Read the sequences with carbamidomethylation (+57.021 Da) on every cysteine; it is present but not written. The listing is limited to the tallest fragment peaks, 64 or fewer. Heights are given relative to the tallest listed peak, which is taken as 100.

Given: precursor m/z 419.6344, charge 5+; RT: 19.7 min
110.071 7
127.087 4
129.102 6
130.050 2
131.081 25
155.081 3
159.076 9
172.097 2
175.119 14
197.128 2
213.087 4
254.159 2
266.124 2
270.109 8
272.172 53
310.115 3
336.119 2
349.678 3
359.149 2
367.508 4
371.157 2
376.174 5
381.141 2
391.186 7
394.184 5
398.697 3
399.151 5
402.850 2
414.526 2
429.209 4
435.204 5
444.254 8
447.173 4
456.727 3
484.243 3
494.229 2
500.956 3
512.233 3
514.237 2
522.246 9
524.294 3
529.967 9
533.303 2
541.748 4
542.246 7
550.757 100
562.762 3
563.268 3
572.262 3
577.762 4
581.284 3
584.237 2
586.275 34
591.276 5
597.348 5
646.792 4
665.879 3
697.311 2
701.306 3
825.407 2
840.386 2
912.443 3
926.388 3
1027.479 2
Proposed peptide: HQQLSGLHKQNLEIHRR (90%)
Calculated mass: 2093.1355 Da | Precursor mass error: +0.1 ppm | Intensity explained: 15% | Backbone bonds with an ion: 8 of 16 | From protein: RNA-binding protein 10 (RBM10, P98175) | Location: 777-793 | Taxon: Homo sapiens | Order not fixed by the main ion series: H1-Q2, G6-L7, Q10-R16
Marked peaks: immonium H = 110.07, y1 = 175.12, b2 = 266.12, b3-H2O = 376.17, b3 = 394.18, y10+++ = 444.25, y12+++ = 500.96, y8-H2O++ = 524.29, y13+++ = 529.97, y8++ = 533.30, y9++ = 597.35, y10++ = 665.88

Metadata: Sample from Homo sapiens. Flag-Trap immunoprecipitation of JUNB-FLAG, on-bead reduction (DTT), alkylation (chloroacetamide), overnight Arg-C digestion, C18 desalting; nanoLC (Ultimate 3000, EASY-spray) coupled to Orbitrap Eclipse, label-free DDA. Experimental condition: strain: HAP1; material: cells; genotype: ADO knockout, transfected with JUNB-FLAG plasmid; health: chronic myelogenous leukemia derived cell line; treatment: non-targeting control siRNA; dose: 25 nM siRNA; medium: IMDM; extract: JUNB-FLAG immunoprecipitation (Flag-Trap), Arg-C digest. Acquired on Orbitrap Eclipse with HCD.